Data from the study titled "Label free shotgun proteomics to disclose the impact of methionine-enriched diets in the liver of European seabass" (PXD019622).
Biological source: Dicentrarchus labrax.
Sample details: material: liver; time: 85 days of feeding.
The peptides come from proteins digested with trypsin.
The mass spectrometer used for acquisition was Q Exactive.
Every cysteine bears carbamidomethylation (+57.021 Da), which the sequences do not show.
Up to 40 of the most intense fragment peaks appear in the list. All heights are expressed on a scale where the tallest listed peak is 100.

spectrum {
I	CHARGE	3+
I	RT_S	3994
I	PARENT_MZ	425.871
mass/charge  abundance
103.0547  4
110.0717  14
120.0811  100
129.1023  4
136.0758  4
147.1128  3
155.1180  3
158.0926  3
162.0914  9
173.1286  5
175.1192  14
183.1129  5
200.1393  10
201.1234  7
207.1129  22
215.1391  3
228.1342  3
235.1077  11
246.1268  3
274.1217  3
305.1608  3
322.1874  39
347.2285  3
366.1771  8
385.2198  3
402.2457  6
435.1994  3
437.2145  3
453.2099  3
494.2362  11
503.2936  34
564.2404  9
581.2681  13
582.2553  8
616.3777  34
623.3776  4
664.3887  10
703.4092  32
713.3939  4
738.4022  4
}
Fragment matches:
175.1192	y1+
322.1874	y2+
437.2145	y3+
494.2362	y4+
581.2681	y5+
366.1771	b3+
453.2099	b4+
582.2553	b5+
158.0926	y1-NH3+
305.1608	y2-NH3+
435.1994	b4-H2O+
564.2404	b5-H2O+
201.1234	a2+
110.0717	immonium H
120.0811	immonium F
Candidates, best first:
  DLHSELSGDFR (99%)
Mods: none; Monoisotopic mass: 1274.5891 Da; Explained intensity: 51%; Bond coverage: 8 of 10; Protein match: Annexin (anxa11a, A0A8C4GN54); Location: 318-328; Neutral mass: 1274.591 Da; Residues whose order the peaks leave open: D1-H3